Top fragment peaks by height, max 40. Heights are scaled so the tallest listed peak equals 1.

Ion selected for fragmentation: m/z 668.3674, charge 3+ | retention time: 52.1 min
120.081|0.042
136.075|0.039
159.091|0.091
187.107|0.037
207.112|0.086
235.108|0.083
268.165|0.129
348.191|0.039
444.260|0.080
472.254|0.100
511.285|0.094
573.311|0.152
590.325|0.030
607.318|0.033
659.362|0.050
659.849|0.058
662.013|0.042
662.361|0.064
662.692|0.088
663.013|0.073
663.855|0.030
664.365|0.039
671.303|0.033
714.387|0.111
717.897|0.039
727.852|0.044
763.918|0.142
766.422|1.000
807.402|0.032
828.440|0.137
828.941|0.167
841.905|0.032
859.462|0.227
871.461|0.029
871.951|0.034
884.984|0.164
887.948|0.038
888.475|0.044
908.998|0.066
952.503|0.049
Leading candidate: VSVWPVAFVGGLRYEAPR [very likely]
Precursor error: +0.8 ppm
Neutral mass: 2002.080 Da
Order not fixed by the main ion series: V6-Y14, E15-R18
Explained peaks:
120.081|0.042 <F immonium>
136.075|0.039 <Y immonium>
159.091|0.091 <W immonium>
187.107|0.037 <b2>
207.112|0.086 <unassigned>
235.108|0.083 <unassigned>
268.165|0.129 <b3-H2O>
348.191|0.039 <unassigned>
444.260|0.080 <a4>
472.254|0.100 <b4>
511.285|0.094 <unassigned>
573.311|0.152 <y15(3+)>
590.325|0.030 <unassigned>
607.318|0.033 <unassigned>
659.362|0.050 <y12-H2O(2+)>
659.849|0.058 <y12-NH3(2+)>
662.013|0.042 <unassigned>
662.361|0.064 <precursor-H2O(3+)>
662.692|0.088 <precursor-NH3(3+)>
663.013|0.073 <unassigned>
663.855|0.030 <unassigned>
664.365|0.039 <unassigned>
671.303|0.033 <unassigned>
714.387|0.111 <unassigned>
717.897|0.039 <y13(2+)>
727.852|0.044 <unassigned>
763.918|0.142 <unassigned>
766.422|1.000 <b14(2+)>
807.402|0.032 <unassigned>
828.440|0.137 <unassigned>
828.941|0.167 <unassigned>
841.905|0.032 <unassigned>
859.462|0.227 <y15(2+)>
871.461|0.029 <unassigned>
871.951|0.034 <unassigned>
884.984|0.164 <unassigned>
887.948|0.038 <unassigned>
888.475|0.044 <unassigned>
908.998|0.066 <y16(2+)>
952.503|0.049 <y17(2+)>

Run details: Sample conditions: run type: standard. Dissociation method: HCD. The sample consists of synthetic peptides.